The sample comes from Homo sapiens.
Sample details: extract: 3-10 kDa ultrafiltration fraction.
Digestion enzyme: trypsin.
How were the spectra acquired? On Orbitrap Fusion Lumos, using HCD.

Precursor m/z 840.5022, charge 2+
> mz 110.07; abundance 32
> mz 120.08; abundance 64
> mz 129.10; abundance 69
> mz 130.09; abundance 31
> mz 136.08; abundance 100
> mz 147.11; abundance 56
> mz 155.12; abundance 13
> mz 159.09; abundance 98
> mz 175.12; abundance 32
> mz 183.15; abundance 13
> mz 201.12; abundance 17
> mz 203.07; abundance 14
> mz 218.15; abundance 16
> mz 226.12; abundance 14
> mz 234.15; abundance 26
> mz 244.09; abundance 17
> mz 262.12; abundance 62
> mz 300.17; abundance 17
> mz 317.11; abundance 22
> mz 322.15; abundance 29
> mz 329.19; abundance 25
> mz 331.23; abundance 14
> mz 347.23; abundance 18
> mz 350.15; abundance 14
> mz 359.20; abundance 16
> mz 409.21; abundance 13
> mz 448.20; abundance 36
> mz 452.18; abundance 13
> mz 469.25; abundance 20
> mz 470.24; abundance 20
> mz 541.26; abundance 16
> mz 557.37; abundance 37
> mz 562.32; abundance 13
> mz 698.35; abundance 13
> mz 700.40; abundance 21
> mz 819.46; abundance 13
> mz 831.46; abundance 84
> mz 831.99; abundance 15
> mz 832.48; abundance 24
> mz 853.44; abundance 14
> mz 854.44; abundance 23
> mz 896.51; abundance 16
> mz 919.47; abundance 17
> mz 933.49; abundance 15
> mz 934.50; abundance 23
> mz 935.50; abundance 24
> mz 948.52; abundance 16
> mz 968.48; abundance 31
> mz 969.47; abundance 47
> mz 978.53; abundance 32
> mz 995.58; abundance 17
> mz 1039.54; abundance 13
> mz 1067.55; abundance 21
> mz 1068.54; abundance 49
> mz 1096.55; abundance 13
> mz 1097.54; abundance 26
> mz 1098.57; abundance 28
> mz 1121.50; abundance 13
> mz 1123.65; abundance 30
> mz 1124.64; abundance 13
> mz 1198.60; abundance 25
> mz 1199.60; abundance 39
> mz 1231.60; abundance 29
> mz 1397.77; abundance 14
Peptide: unassigned